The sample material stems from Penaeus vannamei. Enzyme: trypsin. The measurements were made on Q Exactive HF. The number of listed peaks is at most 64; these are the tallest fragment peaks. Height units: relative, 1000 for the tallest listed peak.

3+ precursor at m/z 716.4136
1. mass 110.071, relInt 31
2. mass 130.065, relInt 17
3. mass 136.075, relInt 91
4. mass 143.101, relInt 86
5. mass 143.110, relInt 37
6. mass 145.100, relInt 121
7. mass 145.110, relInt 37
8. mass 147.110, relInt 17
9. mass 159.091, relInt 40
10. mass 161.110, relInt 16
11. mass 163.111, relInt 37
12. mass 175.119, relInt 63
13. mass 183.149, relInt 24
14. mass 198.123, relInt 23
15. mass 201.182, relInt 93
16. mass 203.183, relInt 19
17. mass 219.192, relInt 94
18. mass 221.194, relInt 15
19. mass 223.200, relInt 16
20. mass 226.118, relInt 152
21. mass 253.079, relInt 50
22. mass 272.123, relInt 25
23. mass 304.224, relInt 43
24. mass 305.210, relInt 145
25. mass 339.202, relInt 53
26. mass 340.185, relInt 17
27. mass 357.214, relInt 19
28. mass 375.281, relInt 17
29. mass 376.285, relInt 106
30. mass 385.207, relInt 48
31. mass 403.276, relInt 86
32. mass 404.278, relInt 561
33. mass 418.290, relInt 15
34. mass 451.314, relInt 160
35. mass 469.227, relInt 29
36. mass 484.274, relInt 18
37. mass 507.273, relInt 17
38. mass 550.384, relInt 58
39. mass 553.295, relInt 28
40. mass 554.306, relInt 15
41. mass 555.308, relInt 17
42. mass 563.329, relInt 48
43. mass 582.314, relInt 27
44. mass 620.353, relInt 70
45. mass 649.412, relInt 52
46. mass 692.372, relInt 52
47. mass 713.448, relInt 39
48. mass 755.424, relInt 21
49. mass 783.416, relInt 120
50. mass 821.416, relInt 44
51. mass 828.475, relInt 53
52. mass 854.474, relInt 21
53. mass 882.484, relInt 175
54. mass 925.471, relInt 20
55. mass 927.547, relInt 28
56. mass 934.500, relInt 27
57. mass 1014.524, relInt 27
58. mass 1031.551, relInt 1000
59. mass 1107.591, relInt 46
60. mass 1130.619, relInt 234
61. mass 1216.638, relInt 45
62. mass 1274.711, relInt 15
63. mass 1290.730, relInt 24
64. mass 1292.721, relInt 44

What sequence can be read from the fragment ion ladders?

The 3+ precursor ion, m/z 716.4136, has neutral mass 2146.219 Da.

y ladder as read from the C-terminus, with water plus a proton (19.018) as the base:
y1 451.314: +432.296 = K(+304.21)
y2 550.384: +99.070 = V
y3 713.448: +163.064 = Y
y4 828.475: +115.027 = D
y5 927.547: +99.072 = V
Interval from the last y ion to the full peptide (MH+): 1219.68 = an unresolved gap

The b ladder begins at 1.007 (a proton) and is read from the N-terminus:
b1 404.278: +403.271 = V with the terminal +304.21
b3 620.353: +216.075 = a gap that may be D + T, or E + S (this step gives no order)
b4 783.416: +163.063 = Y
b5 882.484: +99.068 = V
b7 1107.591: +225.107 = a gap that may be P + Q (this step gives no order)

The complement of y 927.547 lies 113.10 from b 1107.591: L/I

Partial sequence: [iTRAQ8plex]-V[216.075]YV[225.107]LVDYVK[iTRAQ8plex]. Any L could be I.

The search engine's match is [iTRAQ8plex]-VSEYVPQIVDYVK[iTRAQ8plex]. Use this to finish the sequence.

Gap 216.075 -> SE (216.075)
Gap 225.107 -> PQ (225.111)
The peptide's calculated mass is 2146.214 Da.

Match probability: 0.99
Matched peaks: 136.075 (imm Y), 305.210 (cleaved tag), 339.202 (PQI internal), 376.285 (a1), 404.278 (b1), 451.314 (y1), 550.384 (y2), 553.295 (PQIVD internal), 620.353 (b3), 713.448 (y3), 755.424 (y10-H2O++), 783.416 (b4), 828.475 (y4), 882.484 (b5), 927.547 (y5), 1107.591 (b7)